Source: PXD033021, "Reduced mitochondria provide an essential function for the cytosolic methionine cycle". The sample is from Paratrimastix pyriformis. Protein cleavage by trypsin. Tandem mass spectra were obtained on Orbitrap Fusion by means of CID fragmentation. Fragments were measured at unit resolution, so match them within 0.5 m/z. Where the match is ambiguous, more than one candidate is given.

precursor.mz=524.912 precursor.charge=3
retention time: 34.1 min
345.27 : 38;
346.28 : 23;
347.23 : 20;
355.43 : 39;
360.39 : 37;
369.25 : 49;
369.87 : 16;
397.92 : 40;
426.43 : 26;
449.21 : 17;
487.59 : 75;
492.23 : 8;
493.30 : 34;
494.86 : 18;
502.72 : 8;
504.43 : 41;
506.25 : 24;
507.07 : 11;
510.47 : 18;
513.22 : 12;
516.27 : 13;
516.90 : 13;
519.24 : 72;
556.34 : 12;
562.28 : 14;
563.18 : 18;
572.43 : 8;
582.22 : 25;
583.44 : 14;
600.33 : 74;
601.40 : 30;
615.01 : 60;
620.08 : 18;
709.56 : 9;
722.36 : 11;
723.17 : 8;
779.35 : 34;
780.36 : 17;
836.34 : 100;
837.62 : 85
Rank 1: (tmt)-DGPTHGGC(cam)LNC(cam)R
How sure: confident, 99%
Could also be: none close
PTMs: a TMT 6/10/11-plex tag on the N-terminus, carbamidomethylation on C8 and carbamidomethylation on C11; Elemental formula: C59[13C]4H102N21[15N]O21S2; Calculated monoisotopic mass: 1571.7136 Da; Bond coverage: 8 of 11; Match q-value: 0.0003; Protein's organism: Paratrimastix pyriformis; Neutral mass: 1571.714 Da
Peak identities:
ion	m/z
b1	345.27
b5++	369.25
b6++	397.92
b7++	426.43
y3	449.21
y8++	487.59
b8++	506.25
prec-H2O+++	519.24
y4	562.28
b9++	563.18
a4	572.43
b4	600.33
b4 M+1	601.40
y11++	615.01
b10++	620.08
y5	722.36
y6	779.35
y6 M+1	780.36
y7	836.34